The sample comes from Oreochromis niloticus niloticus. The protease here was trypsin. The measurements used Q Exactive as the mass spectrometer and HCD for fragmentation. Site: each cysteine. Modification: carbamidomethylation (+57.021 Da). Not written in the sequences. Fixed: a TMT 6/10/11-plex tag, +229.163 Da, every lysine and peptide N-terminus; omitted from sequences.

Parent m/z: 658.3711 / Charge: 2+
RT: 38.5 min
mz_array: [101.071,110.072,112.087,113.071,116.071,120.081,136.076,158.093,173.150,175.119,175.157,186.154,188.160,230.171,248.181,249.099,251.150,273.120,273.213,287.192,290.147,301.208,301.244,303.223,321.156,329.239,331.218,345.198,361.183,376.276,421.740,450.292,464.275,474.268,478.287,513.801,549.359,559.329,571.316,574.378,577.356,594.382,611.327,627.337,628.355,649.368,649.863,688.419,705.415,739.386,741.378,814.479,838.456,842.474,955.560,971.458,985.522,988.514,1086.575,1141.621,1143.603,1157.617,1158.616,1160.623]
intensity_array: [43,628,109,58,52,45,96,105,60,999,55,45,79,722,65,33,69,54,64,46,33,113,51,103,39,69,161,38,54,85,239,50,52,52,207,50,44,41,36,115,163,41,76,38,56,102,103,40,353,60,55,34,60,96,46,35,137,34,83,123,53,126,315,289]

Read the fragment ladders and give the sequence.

Precursor (2+) at m/z 658.3711: neutral mass 1314.728 Da.

y ions in order from the C-terminus, measured from water plus a proton (19.018):
y1 175.119: +156.101 = R
y2 290.147: +115.028 = D
y3 361.183: +71.036 = A
y4 474.268: +113.085 = L/I
y5 611.327: +137.059 = H
y6 739.386: +128.059 = Q
y7 838.456: +99.070 = V
y8 985.522: +147.066 = F
Last y ion to whole peptide (MH+): 330.21 = T with the terminal +229.16

b-ion ladder, read starting at the N-terminus, from a single proton (1.007):
b1 331.218: +330.211 = T with the terminal +229.16
b2 478.287: +147.069 = F
b3 577.356: +99.069 = V
b4 705.415: +128.059 = Q
b5 842.474: +137.059 = H
b6 955.560: +113.086 = L/I
b? 1141.621: +186.061 = possibly W, or A + D, or E + G
MH+ minus water minus the last b ion: 156.10 = R

Answer: the peptide is TFVQHLADR, with calculated mass 1314.725 Da. Telling L from I takes more than these masses.

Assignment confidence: 0.99
Peak identities:
101.071,Q immonium
110.072,H immonium
112.087,R-NH3 immonium
120.081,F immonium
158.093,y1-NH3
175.119,y1
230.171,whole tag
251.150,int(HL)
273.120,y2-NH3
290.147,y2
303.223,a1
331.218,b1
361.183,y3
421.740,b5²⁺
450.292,a2
474.268,y4
478.287,b2
513.801,b7²⁺
549.359,a3
571.316,b8²⁺
577.356,b3
611.327,y5
649.368,prec-H2O²⁺
649.863,prec-NH3²⁺
705.415,b4
739.386,y6
814.479,a5
838.456,y7
842.474,b5
955.560,b6
985.522,y8
1141.621,b8